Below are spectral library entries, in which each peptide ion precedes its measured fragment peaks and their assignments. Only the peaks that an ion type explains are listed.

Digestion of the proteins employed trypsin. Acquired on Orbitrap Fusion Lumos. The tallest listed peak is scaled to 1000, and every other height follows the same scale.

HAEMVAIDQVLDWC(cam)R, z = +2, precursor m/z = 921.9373
- 110.071 | 868 "imm. H"
- 175.118 | 147 "y1"
- 181.108 | 410 "a2"
- 201.087 | 94 "int. AE"
- 209.103 | 1000 "b2"
- 320.135 | 586 "b3-18"
- 332.126 | 75 "int. AEM"
- 338.145 | 382 "b3"
- 441.189 | 135 "a4"
- 469.185 | 330 "b4"
- 504.204 | 82 "y3-17"
- 521.229 | 857 "y3"
- 540.258 | 132 "a5"
- 568.253 | 221 "b5"
- 636.255 | 117 "y4"
- 639.290 | 202 "b6"
- 749.344 | 94 "y5"
- 752.379 | 70 "b7"
- 848.407 | 67 "y6"
- 959.442 | 131 "y7-17"
- 976.466 | 496 "y7"
- 1091.494 | 423 "y8"
- 1204.579 | 234 "y9"
- 1275.612 | 798 "y10"
- 1374.668 | 222 "y11"
- 1505.718 | 349 "y12"
- 1705.802 | 201 "y14"
Confidence in the match: 0.99

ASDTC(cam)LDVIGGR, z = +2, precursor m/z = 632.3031
- 131.081 | 128 "a2"
- 133.043 | 87 "imm. C(cam)"
- 159.076 | 146 "b2"
- 175.119 | 132 "y1"
- 189.086 | 85 "int. DT-28"
- 217.081 | 123 "int. DT"
- 232.141 | 73 "y2"
- 256.092 | 164 "b3-18"
- 262.085 | 99 "int. TC(cam)"
- 286.103 | 67 "int. SDT-18"
- 289.161 | 527 "y3"
- 304.112 | 67 "int. SDT"
- 357.138 | 110 "b4-18"
- 375.150 | 182 "b4"
- 389.147 | 71 "int. C(cam)LD"
- 402.246 | 504 "y4"
- 501.314 | 578 "y5"
- 616.340 | 1000 "y6"
- 729.424 | 957 "y7"
- 889.454 | 938 "y8"
- 990.501 | 431 "y9"
- 1105.527 | 314 "y10"
- 1174.555 | 67 "y11-18"
Confidence in the match: 0.99

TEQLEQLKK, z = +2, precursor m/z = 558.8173
- 101.071 | 292 "imm. Q"
- 129.102 | 294 "y1-18"
- 130.086 | 141 "y1-17"
- 147.112 | 277 "y1"
- 203.102 | 871 "a2"
- 214.155 | 60 "int. QL-28"
- 231.097 | 579 "b2"
- 240.097 | 96 "int. EQ-18"
- 242.151 | 69 "int. QL"
- 242.185 | 96 "int. LK"
- 258.108 | 132 "int. EQ"
- 275.207 | 254 "y2"
- 359.155 | 284 "b3"
- 371.192 | 214 "int. EQL"
- 388.293 | 135 "y3"
- 434.766 | 276 "y7-18^2"
- 472.238 | 60 "b4"
- 498.338 | 50 "y4-18"
- 516.350 | 181 "y4"
- 549.805 | 92 "precursor-18^2"
- 550.300 | 97 "precursor-17^2"
- 627.379 | 96 "y5-18"
- 645.393 | 436 "y5"
- 758.475 | 791 "y6"
- 868.528 | 134 "y7-18"
- 869.508 | 1000 "y7-17"
- 886.534 | 926 "y7"
- 997.568 | 213 "y8-18"
- 1015.576 | 242 "y8"
Confidence in the match: 0.99